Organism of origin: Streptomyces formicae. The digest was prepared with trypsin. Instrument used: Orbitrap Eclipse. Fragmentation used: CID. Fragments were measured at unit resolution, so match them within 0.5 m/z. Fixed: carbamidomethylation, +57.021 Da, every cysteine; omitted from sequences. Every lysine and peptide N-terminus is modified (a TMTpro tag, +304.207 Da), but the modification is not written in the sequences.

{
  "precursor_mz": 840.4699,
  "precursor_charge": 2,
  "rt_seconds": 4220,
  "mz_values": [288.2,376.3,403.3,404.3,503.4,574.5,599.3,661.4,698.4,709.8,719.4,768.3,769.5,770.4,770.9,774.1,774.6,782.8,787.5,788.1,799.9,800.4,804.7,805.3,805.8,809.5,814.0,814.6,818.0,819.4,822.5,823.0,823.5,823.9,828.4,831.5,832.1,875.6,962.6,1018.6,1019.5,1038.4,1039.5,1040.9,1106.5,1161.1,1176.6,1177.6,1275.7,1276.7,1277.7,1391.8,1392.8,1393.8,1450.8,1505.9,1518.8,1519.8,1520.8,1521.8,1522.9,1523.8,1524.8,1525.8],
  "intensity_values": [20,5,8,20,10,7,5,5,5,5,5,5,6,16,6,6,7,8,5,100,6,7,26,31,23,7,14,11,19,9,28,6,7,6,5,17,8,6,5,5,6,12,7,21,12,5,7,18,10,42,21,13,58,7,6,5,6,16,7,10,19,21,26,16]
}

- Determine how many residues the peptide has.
  The peptide has 13 residues.

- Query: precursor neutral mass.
  The expression (m/z − 1.00728) × 2 evaluates to 1678.925 Da.

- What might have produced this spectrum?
  VGISGVDAM[Oxidation]ELLR
P(correct): 99%

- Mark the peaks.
  m/z 288.2: y(2)
m/z 962.6: y(8)
m/z 1019.5: y(9)
m/z 1106.5: y(10)
m/z 1276.7: y(12)
m/z 404.3: b(1)
m/z 574.5: b(3)
m/z 661.4: b(4)
m/z 1392.8: b(11)
m/z 1505.9: b(12)
m/z 376.3: a(1)
m/z 831.5: precursor-H2O^2
m/z 1277.7: y(12) isotope
m/z 1393.8: b(11) isotope